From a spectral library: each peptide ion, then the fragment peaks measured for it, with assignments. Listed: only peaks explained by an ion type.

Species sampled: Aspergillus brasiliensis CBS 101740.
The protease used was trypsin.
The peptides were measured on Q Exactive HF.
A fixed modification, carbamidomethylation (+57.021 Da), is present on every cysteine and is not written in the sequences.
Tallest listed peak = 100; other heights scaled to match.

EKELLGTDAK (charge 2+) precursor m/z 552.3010
84.08 15 Imm-K-NH3
86.10 20 Imm-L/I
129.10 100 y1-H2O
130.09 5 y1-NH3
147.11 11 y1
218.15 17 y2
240.13 18 b2-H2O
369.18 10 b3-H2O
387.19 7 b3
491.25 14 y5
604.33 11 y6
846.45 14 y8
ID confidence: 0.99

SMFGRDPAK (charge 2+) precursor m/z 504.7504
70.07 11 Imm-P
84.08 70 Imm-K-NH3
120.08 40 Imm-F
129.10 100 y1-H2O
130.09 29 y1-NH3
147.11 44 y1
191.08 43 a2
218.15 24 y2
219.08 17 b2
315.20 54 y3
643.35 12 y6
694.29 59 b6
790.42 39 y7
834.40 12 a8
862.39 11 b8
ID confidence: 0.99